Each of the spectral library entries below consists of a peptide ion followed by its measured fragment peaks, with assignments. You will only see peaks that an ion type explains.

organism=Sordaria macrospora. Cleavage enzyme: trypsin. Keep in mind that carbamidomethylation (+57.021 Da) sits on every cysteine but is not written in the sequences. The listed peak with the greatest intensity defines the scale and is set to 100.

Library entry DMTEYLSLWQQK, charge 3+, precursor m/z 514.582
```text
129.1023 (9) y1-H2O
130.0861 (6) y1-NH3
136.0755 (30) imm. Y
147.1127 (10) y1
159.0913 (39) imm. W
173.1283 (22) int. LS-CO
201.1232 (9) int. LS
203.1026 (19) int. TE-CO
213.0871 (9) int. TE-H2O
219.0795 (51) a2
231.0977 (36) int. TE
247.0747 (19) b2
249.1603 (6) int. YL-CO
257.1248 (7) int. QQ
257.1609 (12) y2-H2O
258.1446 (23) y2-NH3
265.1190 (4) int. EY-CO
275.1708 (21) y2
277.1546 (5) int. YL
293.1132 (5) int. EY
300.1714 (6) int. LW
315.1450 (19) int. WQ
330.1117 (21) b3-H2O
348.1209 (13) b3
385.2191 (26) y3-H2O
386.2035 (33) y3-NH3
394.1603 (21) int. TEY
403.2289 (18) y3
443.2022 (6) int. WQQ
459.1529 (28) b4-H2O
477.1630 (14) b4
572.2844 (13) y4-NH3
589.3083 (100) y4
622.2188 (12) b5-H2O
640.2289 (12) b5
702.3906 (33) y5
735.3004 (4) b6-H2O
772.3953 (7) y6-NH3
789.4249 (73) y6
822.3309 (6) b7-H2O
902.5017 (10) y7
1065.5778 (10) y8
```
ID confidence: confident

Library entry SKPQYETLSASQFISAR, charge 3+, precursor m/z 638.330
```text
136.0744 (5) imm. Y
158.0923 (4) y1-NH3
159.0762 (7) int. SA
175.1188 (13) y1
198.1238 (5) b2-H2O
216.0973 (11) int. SQ
216.1335 (16) b2
226.1180 (18) int. PQ
229.1287 (2) y2-NH3
233.1653 (2) int. FI-CO
246.1562 (6) y2
261.1598 (2) int. FI
293.1127 (2) int. YE
316.1609 (5) y3-NH3
333.1867 (40) y3
352.1967 (6) y6-H2O(2+)
363.1683 (1) int. SQF
389.1810 (9) int. PQY
429.2452 (2) y4-NH3
446.2712 (56) y4
518.2214 (17) int. PQYE
593.3386 (100) y5
619.2744 (8) int. PQYET
703.3837 (2) y6-H2O
704.3674 (16) y6-NH3
721.3963 (38) y6
732.3510 (5) int. PQYETL
733.3517 (11) b6
790.4121 (2) y7-H2O
791.4008 (5) y7-NH3
808.4294 (56) y7
816.3845 (9) b7-H2O
834.3983 (17) b7
861.4536 (2) y8-H2O
879.4604 (12) y8
947.4720 (7) b8
948.4890 (13) y9-H2O
966.5023 (36) y9
1016.4948 (12) b9-H2O
1034.5123 (5) b9
1105.5482 (5) b10
```
ID confidence: confident